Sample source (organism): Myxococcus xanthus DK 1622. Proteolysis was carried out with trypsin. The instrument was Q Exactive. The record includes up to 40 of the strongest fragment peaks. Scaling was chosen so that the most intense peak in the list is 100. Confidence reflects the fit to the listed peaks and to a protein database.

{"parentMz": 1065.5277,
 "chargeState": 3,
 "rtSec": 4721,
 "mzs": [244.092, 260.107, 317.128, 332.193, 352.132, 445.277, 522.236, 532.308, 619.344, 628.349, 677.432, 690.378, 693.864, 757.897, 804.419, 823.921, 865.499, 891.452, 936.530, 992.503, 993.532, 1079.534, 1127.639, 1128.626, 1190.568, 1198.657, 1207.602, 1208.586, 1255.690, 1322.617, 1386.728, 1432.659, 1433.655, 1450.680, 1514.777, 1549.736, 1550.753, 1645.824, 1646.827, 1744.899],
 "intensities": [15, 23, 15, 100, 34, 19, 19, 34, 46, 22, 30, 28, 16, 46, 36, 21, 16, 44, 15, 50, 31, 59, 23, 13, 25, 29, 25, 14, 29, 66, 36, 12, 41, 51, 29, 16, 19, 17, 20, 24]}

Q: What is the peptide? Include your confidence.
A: MGYVAGPKPLLAGMQMVQDQSTSNASSIGQK
Estimated confidence: 0.98

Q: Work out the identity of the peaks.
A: [(332.193, "y3"), (445.277, "y4"), (532.308, "y5"), (619.344, "y6"), (690.378, "y7"), (891.452, "y9"), (992.503, "y10"), (1079.534, "y11"), (1207.602, "y12"), (1322.617, "y13"), (1450.680, "y14"), (1549.736, "y15"), (352.132, "b3"), (522.236, "b5"), (804.419, "b8"), (1127.639, "b11"), (1198.657, "b12"), (1255.690, "b13"), (628.349, "b13^2"), (1386.728, "b14"), (693.864, "b14^2"), (1514.777, "b15"), (757.897, "b15^2"), (1645.824, "b16"), (1744.899, "b17"), (1190.568, "y12-NH3"), (1432.659, "y14-H2O"), (1433.655, "y14-NH3"), (244.092, "internal QD"), (260.107, "internal MQ"), (317.128, "internal GMQ"), (1646.827, "b16 M+1")]

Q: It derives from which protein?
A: Aminotransferase (MXAN_3386, Q1D6Z0), residues 245 to 275.

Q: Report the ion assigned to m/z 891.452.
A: m/z 891.452 is labelled y9, which refers to the last 9 residues (SNASSIGQK), charge 1+.

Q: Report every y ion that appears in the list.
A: y3, y4, y5, y6, y7, y9, y10, y11, y12, y13, y14 and y15.